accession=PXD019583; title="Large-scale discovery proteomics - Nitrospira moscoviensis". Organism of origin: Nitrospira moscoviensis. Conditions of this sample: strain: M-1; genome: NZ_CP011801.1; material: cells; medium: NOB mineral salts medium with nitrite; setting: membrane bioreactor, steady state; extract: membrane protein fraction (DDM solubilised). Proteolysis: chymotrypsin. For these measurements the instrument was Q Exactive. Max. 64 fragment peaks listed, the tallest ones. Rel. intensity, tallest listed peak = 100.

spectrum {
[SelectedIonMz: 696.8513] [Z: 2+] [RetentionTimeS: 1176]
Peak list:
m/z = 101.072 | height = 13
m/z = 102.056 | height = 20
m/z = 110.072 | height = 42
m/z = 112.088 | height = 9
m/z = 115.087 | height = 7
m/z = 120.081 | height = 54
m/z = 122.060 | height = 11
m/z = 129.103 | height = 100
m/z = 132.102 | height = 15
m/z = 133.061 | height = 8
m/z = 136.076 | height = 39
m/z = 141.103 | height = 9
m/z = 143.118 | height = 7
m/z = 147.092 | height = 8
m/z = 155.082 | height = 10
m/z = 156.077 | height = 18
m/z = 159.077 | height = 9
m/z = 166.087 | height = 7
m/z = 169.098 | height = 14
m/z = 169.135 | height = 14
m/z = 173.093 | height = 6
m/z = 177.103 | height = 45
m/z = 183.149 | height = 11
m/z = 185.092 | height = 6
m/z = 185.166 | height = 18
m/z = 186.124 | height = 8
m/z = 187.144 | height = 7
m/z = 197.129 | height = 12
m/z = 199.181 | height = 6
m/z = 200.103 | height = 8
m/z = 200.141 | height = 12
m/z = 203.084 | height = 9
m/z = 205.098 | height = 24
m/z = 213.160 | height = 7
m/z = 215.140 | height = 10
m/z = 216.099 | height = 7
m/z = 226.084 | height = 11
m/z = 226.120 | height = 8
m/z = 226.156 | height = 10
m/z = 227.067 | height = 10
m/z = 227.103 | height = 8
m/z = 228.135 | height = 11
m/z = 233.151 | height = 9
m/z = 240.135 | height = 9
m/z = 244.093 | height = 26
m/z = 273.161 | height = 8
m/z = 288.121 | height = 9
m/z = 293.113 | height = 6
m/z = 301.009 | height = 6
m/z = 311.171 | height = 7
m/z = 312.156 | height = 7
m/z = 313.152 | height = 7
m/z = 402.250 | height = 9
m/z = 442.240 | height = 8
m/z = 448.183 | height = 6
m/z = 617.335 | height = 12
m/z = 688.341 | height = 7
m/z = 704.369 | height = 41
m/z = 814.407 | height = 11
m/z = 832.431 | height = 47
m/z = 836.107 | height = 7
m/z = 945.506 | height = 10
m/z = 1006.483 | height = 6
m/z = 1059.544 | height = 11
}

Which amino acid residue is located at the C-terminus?
Leucine or isoleucine (L/I)

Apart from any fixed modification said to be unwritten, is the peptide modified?
No, nothing to report.

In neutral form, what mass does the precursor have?
Neutral mass = 2 × (m/z − 1.00728) = 1391.688 Da.

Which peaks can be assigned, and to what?
101.072 = Q immonium, 102.056 = E immonium, 112.088 = R-NH3 immonium, 120.081 = F immonium, 132.102 = y1, 177.103 = a2, 205.098 = b2, 402.250 = y3, 448.183 = b4, 617.335 = y5, 688.341 = p-NH3++, 704.369 = y6, 814.407 = y7-H2O, 832.431 = y7, 945.506 = y8, 1059.544 = y9

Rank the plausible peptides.
GFENIQSSQNRL, near certain, 99%

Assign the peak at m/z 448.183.
The signal at m/z 448.183 corresponds to b4, namely the first 4 residues (GFEN), charge 1+.

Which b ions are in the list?
b2 and b4.